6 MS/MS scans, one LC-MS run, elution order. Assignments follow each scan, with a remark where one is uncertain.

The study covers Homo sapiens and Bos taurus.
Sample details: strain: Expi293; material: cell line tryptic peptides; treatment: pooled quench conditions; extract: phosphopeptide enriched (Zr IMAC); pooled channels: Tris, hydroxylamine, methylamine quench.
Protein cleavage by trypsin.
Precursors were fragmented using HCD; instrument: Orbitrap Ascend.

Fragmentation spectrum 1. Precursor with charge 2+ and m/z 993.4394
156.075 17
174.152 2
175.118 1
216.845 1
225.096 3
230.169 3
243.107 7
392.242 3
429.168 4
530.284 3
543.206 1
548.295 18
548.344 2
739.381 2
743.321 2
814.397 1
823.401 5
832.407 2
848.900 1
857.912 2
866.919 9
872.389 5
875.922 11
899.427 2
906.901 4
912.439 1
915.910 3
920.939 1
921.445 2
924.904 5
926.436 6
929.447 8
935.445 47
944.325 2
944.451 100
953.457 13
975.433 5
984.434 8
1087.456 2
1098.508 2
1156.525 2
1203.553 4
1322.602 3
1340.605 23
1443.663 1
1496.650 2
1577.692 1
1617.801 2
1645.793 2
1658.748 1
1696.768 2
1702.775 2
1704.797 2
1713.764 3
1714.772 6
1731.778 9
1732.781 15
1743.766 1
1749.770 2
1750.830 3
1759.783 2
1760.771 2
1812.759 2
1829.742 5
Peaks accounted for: [(156.08, "y1+"), (243.11, "y2+"), (429.17, "y4+"), (543.21, "y5+"), (1087.46, "y11+"), (1340.61, "y13+"), (392.24, "b1+"), (743.32, "b4+"), (899.43, "b5+"), (1156.53, "b8+"), (1443.66, "b11+"), (1743.77, "b14+"), (872.39, "b14++"), (915.91, "b15++"), (225.10, "y2-H2O+"), (1322.60, "y13-H2O+"), (1496.65, "y15-H3PO4+"), (548.30, "b3-H3PO4+"), (1645.79, "b14-H3PO4+"), (823.40, "b14-H3PO4++"), (866.92, "b15-H3PO4++"), (906.90, "b15-H2O++"), (944.45, "precursor-H3PO4++"), (984.43, "precursor-H2O++")]
Ranking:
  (tmtpro)-SSS(ph)PRGEASSLNGESH - 95%

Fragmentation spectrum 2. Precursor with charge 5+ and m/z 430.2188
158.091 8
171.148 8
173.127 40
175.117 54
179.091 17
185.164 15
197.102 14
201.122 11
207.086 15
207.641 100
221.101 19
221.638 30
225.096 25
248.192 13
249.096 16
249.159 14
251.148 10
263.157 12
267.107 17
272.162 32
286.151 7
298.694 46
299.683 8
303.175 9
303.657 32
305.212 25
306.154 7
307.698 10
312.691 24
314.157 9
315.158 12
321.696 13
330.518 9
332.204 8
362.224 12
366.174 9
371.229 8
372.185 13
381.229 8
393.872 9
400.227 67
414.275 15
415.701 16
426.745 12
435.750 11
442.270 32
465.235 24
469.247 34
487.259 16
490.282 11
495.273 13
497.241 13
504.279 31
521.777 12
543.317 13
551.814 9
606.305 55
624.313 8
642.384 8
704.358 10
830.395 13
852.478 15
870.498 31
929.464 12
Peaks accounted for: [(175.12, "y1+"), (303.18, "y2+"), (400.23, "y3+"), (442.27, "b1+"), (221.64, "b1++"), (543.32, "b2+"), (272.16, "b2++"), (642.38, "b3+"), (321.70, "b3++"), (371.23, "b4++"), (870.50, "b5+"), (435.75, "b5++"), (504.28, "b6++"), (158.09, "y1-NH3+"), (286.15, "y2-NH3+"), (469.25, "y4-H3PO4+"), (606.31, "y5-H3PO4+"), (303.66, "y5-H3PO4++"), (372.19, "y6-H3PO4++"), (830.40, "y7-H3PO4+"), (415.70, "y7-H3PO4++"), (929.46, "y8-H3PO4+"), (465.24, "y8-H3PO4++"), (521.78, "y9-H3PO4++"), (704.36, "y12-H3PO4++"), (263.16, "b2-H2O++"), (312.69, "b3-H2O++"), (362.22, "b4-H2O++"), (852.48, "b5-H2O+"), (426.75, "b5-H2O++"), (495.27, "b6-H2O++"), (551.81, "b7-H2O++"), (414.28, "a1+"), (173.13, "int. TV-CO"), (197.10, "int. SH-CO"), (201.12, "int. TV"), (207.09, "int. SH-H2O"), (225.10, "int. SH"), (249.10, "int. EH-H2O"), (251.15, "int. HL"), (267.11, "int. EH"), (366.17, "int. VEH"), (305.21, "cleaved tag")]
Ranking:
  (tmtpro)-HTVVEHLVSHHS(ph)PQR - 95%

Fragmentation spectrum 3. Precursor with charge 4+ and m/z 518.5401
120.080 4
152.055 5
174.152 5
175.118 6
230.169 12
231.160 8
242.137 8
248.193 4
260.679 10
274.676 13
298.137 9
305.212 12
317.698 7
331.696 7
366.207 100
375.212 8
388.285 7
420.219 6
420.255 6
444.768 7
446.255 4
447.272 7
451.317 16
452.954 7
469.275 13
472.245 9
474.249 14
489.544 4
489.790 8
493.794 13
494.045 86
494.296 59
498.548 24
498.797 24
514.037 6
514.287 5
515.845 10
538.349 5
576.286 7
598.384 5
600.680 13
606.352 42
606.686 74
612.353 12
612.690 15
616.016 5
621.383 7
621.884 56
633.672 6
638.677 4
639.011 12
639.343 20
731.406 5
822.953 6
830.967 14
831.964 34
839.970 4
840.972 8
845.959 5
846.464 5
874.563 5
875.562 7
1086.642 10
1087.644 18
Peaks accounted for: [(451.32, "y1+"), (598.38, "y2+"), (515.85, "y3++"), (621.88, "y5++"), (231.16, "b1++"), (274.68, "b2++"), (331.70, "b3++"), (731.41, "b4-H3PO4+"), (366.21, "b4-H3PO4++"), (472.25, "b6-H3PO4++"), (494.05, "precursor-H3PO4++++"), (514.04, "precursor-H2O++++"), (514.29, "precursor-NH3++++"), (120.08, "immonium F"), (305.21, "cleaved tag"), (494.30, "precursor-H3PO4++++ 13C")]
Ranking:
  (tmtpro)-RSNS(ph)PDK(tmtpro)FK(tmtpro) - 99%

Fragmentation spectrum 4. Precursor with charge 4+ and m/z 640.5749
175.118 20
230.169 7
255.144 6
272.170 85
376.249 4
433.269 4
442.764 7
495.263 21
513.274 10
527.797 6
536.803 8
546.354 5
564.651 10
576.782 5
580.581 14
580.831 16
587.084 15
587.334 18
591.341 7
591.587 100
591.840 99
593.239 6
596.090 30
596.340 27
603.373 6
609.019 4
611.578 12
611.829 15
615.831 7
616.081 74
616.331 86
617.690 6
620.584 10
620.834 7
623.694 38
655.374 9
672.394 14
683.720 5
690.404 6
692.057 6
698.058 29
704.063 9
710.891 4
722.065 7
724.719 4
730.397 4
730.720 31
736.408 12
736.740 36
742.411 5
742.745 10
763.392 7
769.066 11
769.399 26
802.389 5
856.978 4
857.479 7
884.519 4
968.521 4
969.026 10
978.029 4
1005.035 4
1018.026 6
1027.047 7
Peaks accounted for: [(175.12, "y1+"), (272.17, "y2+"), (593.24, "y5+"), (376.25, "b1+"), (433.27, "b2+"), (546.35, "b3+"), (603.37, "b4+"), (576.78, "b8++"), (255.14, "y2-NH3+"), (495.26, "y5-H3PO4+"), (655.37, "y10-H3PO4++"), (672.39, "b5-H3PO4+"), (527.80, "b8-H3PO4++"), (616.08, "precursor-H3PO4++++"), (616.33, "precursor-H3PO4++++ 13C")]
Ranking:
  (tmtpro)-AGLGS(ph)PERPPK(tmtpro)TSPGS(ph)PR - 65%
  (tmtpro)-AGLGSPERPPK(tmtpro)TS(ph)PGS(ph)PR - 25%

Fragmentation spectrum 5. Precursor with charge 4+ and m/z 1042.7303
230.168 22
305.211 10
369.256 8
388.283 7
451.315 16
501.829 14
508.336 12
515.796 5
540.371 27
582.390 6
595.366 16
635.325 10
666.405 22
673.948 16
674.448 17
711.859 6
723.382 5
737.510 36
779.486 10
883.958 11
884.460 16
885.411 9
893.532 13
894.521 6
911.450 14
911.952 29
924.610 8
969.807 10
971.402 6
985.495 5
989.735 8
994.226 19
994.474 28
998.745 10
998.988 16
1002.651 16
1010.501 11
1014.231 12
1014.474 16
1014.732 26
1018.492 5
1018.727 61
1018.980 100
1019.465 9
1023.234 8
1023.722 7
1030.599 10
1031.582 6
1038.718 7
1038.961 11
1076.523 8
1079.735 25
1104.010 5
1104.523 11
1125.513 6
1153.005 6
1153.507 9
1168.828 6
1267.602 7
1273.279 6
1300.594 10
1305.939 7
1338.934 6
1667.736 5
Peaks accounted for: [(451.32, "y1+"), (508.34, "y2+"), (595.37, "y3+"), (666.41, "y4+"), (779.49, "y5+"), (893.53, "y6+"), (515.80, "y7++"), (723.38, "y11++"), (883.96, "y14++"), (635.33, "b3+"), (885.41, "b5+"), (911.45, "b14-H3PO4++"), (305.21, "cleaved tag"), (884.46, "y14++ 13C"), (911.95, "b14-H3PO4++ 13C")]
Ranking:
  (tmtpro)-SQDSYPVSPRPFSS(ph)PSMS(ph)PSHGMNIHNLASGK(tmtpro) - 35%
  (tmtpro)-SQDSYPVS(ph)PRPFSSPSMS(ph)PSHGMNIHNLASGK(tmtpro) - 25%
  (tmtpro)-SQDSYPVSPRPFSS(ph)PS(ph)MSPSHGMNIHNLASGK(tmtpro) - 5%
  other - 35%

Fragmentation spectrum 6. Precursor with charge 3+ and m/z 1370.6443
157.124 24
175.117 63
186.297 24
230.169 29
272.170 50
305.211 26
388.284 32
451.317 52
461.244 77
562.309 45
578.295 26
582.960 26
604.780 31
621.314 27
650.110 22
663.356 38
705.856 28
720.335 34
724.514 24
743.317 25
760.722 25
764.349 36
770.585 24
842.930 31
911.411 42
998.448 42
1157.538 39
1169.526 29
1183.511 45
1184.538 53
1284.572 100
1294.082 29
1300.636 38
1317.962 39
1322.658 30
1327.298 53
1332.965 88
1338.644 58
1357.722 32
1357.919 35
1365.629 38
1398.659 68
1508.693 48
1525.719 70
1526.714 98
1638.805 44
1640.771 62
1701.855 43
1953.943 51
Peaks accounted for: [(175.12, "y1+"), (461.24, "y5+"), (764.35, "y8+"), (911.41, "y9+"), (998.45, "y10+"), (1183.51, "y12+"), (1284.57, "y13+"), (1638.81, "y16+"), (604.78, "b8++"), (1525.72, "b11+"), (562.31, "b3-H3PO4+"), (663.36, "b4-H3PO4+"), (743.32, "b4-H2O+"), (621.31, "b9-H3PO4++"), (1508.69, "b11-NH3+"), (305.21, "cleaved tag"), (1526.71, "b11+ 13C")]
Ranking:
  (tmtpro)-S(ph)TSTPNVHMVSTTAPM(ox)DSNLIQLTGQSFSTDAAGSR - 50%
  (tmtpro)-STS(ph)TPNVHMVSTTAPM(ox)DSNLIQLTGQSFSTDAAGSR - 15%
  (tmtpro)-STST(ph)PNVHMVSTTAPM(ox)DSNLIQLTGQSFSTDAAGSR - 10%
  (tmtpro)-ST(ph)STPNVHMVSTTAPM(ox)DSNLIQLTGQSFSTDAAGSR - 10%
  other - 15%